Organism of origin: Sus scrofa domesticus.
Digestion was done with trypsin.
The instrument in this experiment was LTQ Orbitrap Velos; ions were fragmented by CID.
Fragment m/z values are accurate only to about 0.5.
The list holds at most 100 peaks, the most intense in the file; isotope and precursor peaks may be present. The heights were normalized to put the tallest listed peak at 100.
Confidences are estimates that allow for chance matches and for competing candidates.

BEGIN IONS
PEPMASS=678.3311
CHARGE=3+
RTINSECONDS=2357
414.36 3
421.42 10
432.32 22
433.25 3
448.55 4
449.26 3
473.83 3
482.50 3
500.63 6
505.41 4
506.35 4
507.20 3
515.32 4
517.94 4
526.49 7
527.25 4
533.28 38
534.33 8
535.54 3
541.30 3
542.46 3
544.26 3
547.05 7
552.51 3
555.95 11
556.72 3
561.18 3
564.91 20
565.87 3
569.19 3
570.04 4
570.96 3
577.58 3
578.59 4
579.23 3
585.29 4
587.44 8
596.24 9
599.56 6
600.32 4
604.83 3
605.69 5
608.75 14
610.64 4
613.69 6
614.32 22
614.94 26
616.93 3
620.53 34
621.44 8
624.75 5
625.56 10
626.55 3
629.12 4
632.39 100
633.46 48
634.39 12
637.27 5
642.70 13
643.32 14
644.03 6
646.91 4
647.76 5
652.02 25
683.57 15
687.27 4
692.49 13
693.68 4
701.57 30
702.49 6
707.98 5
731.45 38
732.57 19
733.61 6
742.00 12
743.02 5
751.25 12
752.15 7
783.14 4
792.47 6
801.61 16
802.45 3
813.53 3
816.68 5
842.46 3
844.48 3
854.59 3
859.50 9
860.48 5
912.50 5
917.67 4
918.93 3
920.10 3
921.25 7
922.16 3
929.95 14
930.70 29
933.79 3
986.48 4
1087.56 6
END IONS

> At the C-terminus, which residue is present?
Lysine (K).

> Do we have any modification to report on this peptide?
No reportable modification.

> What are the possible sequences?
SSPDVHESFTSQVVTPSTK - 0.99

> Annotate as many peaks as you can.
- y(6), 632.39
- y(6) 13C, 633.46
- y(7), 731.45
- y(5), 533.28
- y(17)+++, 620.53
- b(13)++, 701.57
- b(12)++, 652.02
- y(4), 432.32
- y(7) 13C, 732.57
- b(15)++, 801.61
- y(17)++, 929.95
- b(13)-H2O++, 692.49
- b(14)++, 751.25
- b(14)-H2O++, 742.00
- y(8), 859.50
- y(5) 13C, 534.33
- b(10), 1087.56
- y(8) 13C, 860.48
- b(9), 986.48
- y(4) 13C, 433.25

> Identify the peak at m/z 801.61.
m/z 801.61 is due to b(15)++, that is, the first 15 residues (SSPDVHESFTSQVVT), charge 2+.

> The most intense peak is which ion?
The ion observed at m/z 632.39 is y(6). It represents the last 6 residues (VTPSTK), charge 1+.

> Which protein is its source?
Sperm equatorial segment protein 1 (SPESP1, A0A8D1HK53), residues 161 to 179; the same sequence is also encoded elsewhere (other genes: 1).

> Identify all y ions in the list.
y4, y5, y6, y7, y8 and y17.